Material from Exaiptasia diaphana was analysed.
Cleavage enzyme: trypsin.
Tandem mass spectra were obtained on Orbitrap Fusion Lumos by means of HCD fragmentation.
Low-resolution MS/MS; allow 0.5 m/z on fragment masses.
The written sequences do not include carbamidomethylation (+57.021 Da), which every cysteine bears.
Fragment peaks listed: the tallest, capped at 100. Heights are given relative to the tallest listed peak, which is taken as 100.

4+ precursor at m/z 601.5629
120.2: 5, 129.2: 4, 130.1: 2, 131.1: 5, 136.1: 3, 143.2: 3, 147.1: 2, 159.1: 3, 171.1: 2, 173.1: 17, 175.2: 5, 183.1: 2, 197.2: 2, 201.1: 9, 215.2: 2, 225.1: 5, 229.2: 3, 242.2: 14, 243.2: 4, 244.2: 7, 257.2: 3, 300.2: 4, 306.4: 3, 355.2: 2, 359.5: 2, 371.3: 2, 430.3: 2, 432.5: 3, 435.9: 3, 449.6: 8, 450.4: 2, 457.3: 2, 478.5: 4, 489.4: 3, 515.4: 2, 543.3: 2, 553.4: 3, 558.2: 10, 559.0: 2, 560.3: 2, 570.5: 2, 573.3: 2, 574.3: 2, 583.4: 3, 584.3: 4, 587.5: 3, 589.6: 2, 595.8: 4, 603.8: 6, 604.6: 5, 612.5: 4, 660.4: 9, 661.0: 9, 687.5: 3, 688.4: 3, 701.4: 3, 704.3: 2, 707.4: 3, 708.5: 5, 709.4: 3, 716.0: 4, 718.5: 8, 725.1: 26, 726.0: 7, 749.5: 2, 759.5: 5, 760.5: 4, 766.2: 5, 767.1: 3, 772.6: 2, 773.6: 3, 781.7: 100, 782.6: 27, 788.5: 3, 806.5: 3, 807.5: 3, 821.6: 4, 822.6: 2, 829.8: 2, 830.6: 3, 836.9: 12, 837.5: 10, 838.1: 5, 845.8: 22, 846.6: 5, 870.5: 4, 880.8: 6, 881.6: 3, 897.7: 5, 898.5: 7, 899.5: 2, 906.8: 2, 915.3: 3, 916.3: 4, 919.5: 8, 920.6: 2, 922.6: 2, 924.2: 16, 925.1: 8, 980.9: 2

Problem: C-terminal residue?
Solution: R = arginine.

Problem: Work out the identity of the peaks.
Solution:
ion	m/z
y1+ +R	175.2
y4+ +LVK	515.4
y5+ +P	612.5
y6+ +F	759.5
y7+ +Y	922.6
y15++	924.2
b2+ +SI	201.1
b2-H2O+	183.1
a2+	173.1
F immonium	120.2
Y immonium	136.1

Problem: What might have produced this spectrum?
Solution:
1. SIAGDLSTQDLENHYFPLVKR [99%]

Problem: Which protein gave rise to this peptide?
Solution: Phosphatase PP2A regulatory subunit A/Splicing factor 3B subunit 1-like HEAT repeat domain-containing protein (A0A913Y220), residues 114 to 134.

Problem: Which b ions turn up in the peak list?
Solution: b2.